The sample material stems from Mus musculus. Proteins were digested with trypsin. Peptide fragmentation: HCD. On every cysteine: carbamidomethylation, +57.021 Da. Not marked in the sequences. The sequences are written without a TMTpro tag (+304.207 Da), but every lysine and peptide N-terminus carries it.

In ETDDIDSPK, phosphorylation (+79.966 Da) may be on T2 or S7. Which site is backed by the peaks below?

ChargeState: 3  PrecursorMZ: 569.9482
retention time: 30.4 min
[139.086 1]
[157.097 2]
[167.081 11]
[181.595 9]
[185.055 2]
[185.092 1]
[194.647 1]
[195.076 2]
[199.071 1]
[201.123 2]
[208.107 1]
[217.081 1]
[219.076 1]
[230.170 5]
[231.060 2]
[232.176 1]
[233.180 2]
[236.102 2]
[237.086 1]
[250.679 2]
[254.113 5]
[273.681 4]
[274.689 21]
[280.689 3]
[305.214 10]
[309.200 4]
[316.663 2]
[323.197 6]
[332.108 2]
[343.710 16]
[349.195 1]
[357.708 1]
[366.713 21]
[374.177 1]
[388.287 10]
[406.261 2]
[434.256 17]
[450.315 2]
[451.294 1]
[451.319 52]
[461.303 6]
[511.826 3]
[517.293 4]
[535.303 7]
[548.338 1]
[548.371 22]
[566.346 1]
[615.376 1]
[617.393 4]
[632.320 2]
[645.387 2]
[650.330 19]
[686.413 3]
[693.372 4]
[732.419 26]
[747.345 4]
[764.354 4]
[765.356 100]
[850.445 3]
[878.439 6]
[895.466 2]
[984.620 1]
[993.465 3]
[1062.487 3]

The fragment evidence, b2 at 535.303, b3 at 650.330 and b4 at 765.356, agrees with S7 but not with T2. Result: site S7, ETDDIDS[Phospho]PK.

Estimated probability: 0.99
Interpreted peaks: y1 451.319, y2 548.371, y2++ 274.689, b1 434.256, b2 535.303, b3 650.330, b4 765.356, b5 878.439, b6 993.465, y3-H3PO4 617.393, y3-H3PO4++ 309.200, y4-H3PO4 732.419, y4-H3PO4++ 366.713, b2-H2O 517.293, b3-H2O 632.320, b4-H2O 747.345, b7-H3PO4 1062.487, a1 406.261, a5 850.445, int. TD-H2O 199.071, int. TD 217.081, int. DD 231.060, int. TDD 332.108, cleaved tag 305.214